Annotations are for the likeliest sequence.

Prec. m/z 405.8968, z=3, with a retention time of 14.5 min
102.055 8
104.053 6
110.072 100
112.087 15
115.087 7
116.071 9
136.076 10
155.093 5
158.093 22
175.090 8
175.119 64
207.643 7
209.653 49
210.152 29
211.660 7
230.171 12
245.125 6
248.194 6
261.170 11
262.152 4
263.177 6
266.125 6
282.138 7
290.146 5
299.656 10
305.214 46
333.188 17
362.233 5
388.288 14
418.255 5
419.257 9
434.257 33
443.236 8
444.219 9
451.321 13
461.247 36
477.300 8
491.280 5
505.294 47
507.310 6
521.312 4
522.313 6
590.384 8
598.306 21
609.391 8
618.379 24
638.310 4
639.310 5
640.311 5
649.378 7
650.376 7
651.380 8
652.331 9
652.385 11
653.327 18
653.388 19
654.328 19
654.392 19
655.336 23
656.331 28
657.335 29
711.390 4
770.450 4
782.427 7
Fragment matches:
| m/z | ion |
|---|---|
| 175.12 | y1 +R |
| 262.15 | y2 +S |
| 333.19 | y3 +A |
| 461.25 | y4 +Q |
| 598.31 | y5 +H |
| 299.66 | y5++ |
| 711.39 | y6 +L |
| 782.43 | y7 +A |
| 434.26 | b1 +(+304.21)-E |
| 505.29 | b2 +A |
| 618.38 | b3 +L |
| 158.09 | y1-NH3 |
| 245.13 | y2-NH3 |
| 443.24 | y4-H2O |
| 444.22 | y4-NH3 |
| 477.30 | a2 |
| 590.38 | a3 |
| 266.13 | int(HQ) |
| 102.06 | imm(E) |
| 110.07 | imm(H) |
| 112.09 | imm(R-NH3) |
| 305.21 | cleaved tag |
Sequence: (+304.21)-EALHQASR
Confidence: 99%
Next best: none close
PTMs: a TMTpro tag on the N-terminus
Calculated monoisotopic mass: 1214.6692 Da
Bond coverage: 7 of 7
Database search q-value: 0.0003
Protein: DNA-directed RNA polymerase subunit alpha (rpoA, P56762)

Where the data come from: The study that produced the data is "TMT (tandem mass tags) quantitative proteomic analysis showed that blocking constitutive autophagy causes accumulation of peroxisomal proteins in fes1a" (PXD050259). Species: Arabidopsis thaliana. Sample conditions: material: seedlings; medium: MS solid medium. The sample was digested using trypsin. For these measurements the instrument was Q Exactive HF and fragmentation was done by HCD.